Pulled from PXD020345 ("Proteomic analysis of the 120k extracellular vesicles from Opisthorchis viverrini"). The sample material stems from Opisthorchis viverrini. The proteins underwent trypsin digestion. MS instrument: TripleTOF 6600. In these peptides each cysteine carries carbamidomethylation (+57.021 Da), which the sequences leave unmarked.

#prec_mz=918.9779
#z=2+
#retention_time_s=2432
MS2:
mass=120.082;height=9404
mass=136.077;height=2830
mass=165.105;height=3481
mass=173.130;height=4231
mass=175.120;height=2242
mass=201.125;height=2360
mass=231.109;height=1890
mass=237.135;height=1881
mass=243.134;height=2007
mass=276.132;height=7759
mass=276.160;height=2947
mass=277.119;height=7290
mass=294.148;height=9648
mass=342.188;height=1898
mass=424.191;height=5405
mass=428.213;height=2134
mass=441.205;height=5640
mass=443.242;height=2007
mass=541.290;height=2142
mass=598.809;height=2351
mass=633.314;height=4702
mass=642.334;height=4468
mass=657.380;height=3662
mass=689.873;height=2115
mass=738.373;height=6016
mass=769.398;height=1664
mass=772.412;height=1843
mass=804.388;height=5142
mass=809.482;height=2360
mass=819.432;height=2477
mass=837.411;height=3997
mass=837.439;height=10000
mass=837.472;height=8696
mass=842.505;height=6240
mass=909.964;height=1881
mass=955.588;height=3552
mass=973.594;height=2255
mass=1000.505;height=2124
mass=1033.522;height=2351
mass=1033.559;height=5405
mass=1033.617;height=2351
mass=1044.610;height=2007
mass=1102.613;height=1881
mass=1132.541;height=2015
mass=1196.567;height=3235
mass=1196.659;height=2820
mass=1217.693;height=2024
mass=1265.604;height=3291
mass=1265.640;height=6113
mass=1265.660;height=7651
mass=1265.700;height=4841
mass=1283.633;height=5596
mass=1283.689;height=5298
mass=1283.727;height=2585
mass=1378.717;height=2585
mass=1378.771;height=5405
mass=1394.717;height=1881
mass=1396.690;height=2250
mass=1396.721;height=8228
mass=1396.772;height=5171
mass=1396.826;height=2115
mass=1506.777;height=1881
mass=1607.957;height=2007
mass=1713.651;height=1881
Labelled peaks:
mz,ion
294.148,y2 +QF
441.205,y3 +F
804.388,y6 +YSL
1000.505,y8 +PV
1394.717,y12
201.125,b2 +SL
443.242,b4 +LE
738.373,b7 +SAH
837.439,b8 +V
1033.559,b10 +PV
1196.659,b11 +Y
598.809,b11^2
1283.689,b12 +S
642.334,b12^2
1396.772,b13 +L
772.412,b14^2 +F
276.132,y2-H2O
277.119,y2-NH3
424.191,y3-NH3
1506.777,y13-NH3
819.432,b8-H2O
1265.660,b12-H2O
633.314,b12-H2O^2
1378.717,b13-H2O
689.873,b13-H2O^2
173.130,a2
909.964,precursor-H2O^2
237.135,int HV
243.134,int LE
120.082,imm. F
136.077,imm. Y
Leading candidate: SLLESAHVPVYSLFQF (prob. 99%)
Molecular formula: C88H129N19O24
Bonds covered: 9 of 15
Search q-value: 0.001
From protein: Adenine phosphoribosyltransferase (T265_09546, A0A074Z5E3)
Protein's organism: Opisthorchis viverrini
Precursor neutral mass: 1835.941 Da
Stretches of unproven order: S1-L2, L3-E4, S5-H7, P9-V10, Q15-F16